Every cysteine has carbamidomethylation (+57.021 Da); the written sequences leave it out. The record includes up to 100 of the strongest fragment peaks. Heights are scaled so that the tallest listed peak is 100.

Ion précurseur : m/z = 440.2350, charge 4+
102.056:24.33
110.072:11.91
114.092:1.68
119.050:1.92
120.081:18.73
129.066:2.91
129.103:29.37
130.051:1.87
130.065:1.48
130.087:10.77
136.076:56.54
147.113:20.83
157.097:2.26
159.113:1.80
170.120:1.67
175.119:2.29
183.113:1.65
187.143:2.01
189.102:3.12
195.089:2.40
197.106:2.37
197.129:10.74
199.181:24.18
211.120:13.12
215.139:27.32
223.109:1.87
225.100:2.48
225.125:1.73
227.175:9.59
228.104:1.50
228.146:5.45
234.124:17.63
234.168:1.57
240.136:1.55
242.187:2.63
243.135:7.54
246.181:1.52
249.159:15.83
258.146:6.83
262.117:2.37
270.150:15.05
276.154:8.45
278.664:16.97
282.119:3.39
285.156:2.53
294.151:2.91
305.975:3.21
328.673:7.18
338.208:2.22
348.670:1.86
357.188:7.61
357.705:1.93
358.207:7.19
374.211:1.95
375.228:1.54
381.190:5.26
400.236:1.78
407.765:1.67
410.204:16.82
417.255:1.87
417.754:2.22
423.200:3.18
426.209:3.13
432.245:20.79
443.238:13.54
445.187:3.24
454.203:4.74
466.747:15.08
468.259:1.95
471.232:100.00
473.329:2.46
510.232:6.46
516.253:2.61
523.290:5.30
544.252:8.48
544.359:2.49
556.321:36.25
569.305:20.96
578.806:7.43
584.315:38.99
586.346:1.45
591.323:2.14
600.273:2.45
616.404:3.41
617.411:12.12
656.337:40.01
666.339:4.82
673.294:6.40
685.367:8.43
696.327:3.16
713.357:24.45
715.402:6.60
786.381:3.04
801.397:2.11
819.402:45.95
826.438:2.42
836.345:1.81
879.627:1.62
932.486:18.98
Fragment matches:
m/z 102.056: E immonium
m/z 110.072: H immonium
m/z 129.103: y1-H2O
m/z 130.087: y1-NH3
m/z 136.076: Y immonium
m/z 147.113: y1
m/z 157.097: int. GV
m/z 195.089: int. HG
m/z 197.106: int. SH-CO
m/z 199.181: int. IL-CO
m/z 211.120: b2-NH3
m/z 215.139: int. IE-CO
m/z 225.100: int. SH
m/z 225.125: int. IE-H2O
m/z 227.175: int. IL
m/z 228.146: b2
m/z 243.135: int. IE
m/z 258.146: y2-H2O
m/z 276.154: y2
m/z 282.119: int. SHG
m/z 285.156: y5(2+)
m/z 328.673: y6(2+)
m/z 348.670: b6-NH3(2+)
m/z 357.188: b3
m/z 375.228: y3
m/z 381.190: int. SHGV
m/z 410.204: y7(2+)
m/z 423.200: int. HGVE
m/z 432.245: y4
m/z 443.238: a4
m/z 445.187: int. YSHG
m/z 454.203: b4-NH3
m/z 466.747: y8(2+)
m/z 471.232: b4
m/z 523.290: y9(2+)
m/z 556.321: a5
m/z 569.305: y5
m/z 578.806: y10-H2O(2+)
m/z 584.315: b5
m/z 656.337: y6
m/z 685.367: a6
m/z 696.327: b6-NH3
m/z 713.357: b6
m/z 801.397: y7-H2O
m/z 819.402: y7
m/z 826.438: b7
m/z 932.486: y8
Peptide call: ARENIEILYSHGVEK
ID confidence: secure, 99%
Competing matches: -
PTMs: none
Formula: C77H124N22O25
Calculated monoisotopic mass: 1756.9108 Da
Error: +0.1 ppm
Matched intensity: 76%
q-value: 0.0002
Species: Clostridioides difficile
Observed mass: 1756.911 Da
Order not shown by the fragments: A1-R2

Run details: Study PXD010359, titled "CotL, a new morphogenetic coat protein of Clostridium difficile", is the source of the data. The sample material stems from Clostridioides difficile 630. Conditions of this sample: strain: 630; material: spores; extract: total spore proteins, urea 8 M. The sample was digested using trypsin. Fragment spectra were generated by HCD and measured on Q Exactive HF.